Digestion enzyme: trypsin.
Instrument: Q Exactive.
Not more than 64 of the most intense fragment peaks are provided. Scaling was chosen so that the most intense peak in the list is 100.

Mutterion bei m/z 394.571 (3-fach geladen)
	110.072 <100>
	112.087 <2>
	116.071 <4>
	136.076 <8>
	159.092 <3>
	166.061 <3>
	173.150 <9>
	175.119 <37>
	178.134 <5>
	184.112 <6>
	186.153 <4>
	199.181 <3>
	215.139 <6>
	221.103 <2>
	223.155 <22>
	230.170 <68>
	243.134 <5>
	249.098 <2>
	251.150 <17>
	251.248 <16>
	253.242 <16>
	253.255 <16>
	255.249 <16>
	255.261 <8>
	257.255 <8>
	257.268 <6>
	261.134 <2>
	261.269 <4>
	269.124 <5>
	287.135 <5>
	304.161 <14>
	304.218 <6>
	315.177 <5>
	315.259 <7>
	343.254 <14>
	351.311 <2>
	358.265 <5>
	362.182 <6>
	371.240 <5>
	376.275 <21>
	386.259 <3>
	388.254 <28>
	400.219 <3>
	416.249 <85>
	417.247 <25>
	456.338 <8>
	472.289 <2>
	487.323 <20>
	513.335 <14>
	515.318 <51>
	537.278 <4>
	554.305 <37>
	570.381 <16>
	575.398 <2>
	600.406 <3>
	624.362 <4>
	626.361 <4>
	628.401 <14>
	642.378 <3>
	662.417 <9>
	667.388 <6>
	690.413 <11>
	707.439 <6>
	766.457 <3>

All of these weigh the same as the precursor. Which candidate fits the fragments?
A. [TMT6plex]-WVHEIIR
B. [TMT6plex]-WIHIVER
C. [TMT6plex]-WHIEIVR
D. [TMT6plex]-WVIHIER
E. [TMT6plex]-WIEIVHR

Candidate D: [TMT6plex]-WVIHIER.

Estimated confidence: confident
Interpreted peaks:
  175.119 y1
  304.161 y2
  417.247 y3
  554.305 y4
  667.388 y5
  766.457 y6
  416.249 b1
  515.318 b2
  628.401 b3
  287.135 y2-NH3
  400.219 y3-NH3
  537.278 y4-NH3
  388.254 a1
  487.323 a2
  600.406 a3
  215.139 int IE-CO
  223.155 int IH-CO
  243.134 int IE
  251.150 int IH
  110.072 immonium H
  112.087 immonium R-NH3
  159.092 immonium W
  230.170 tag ion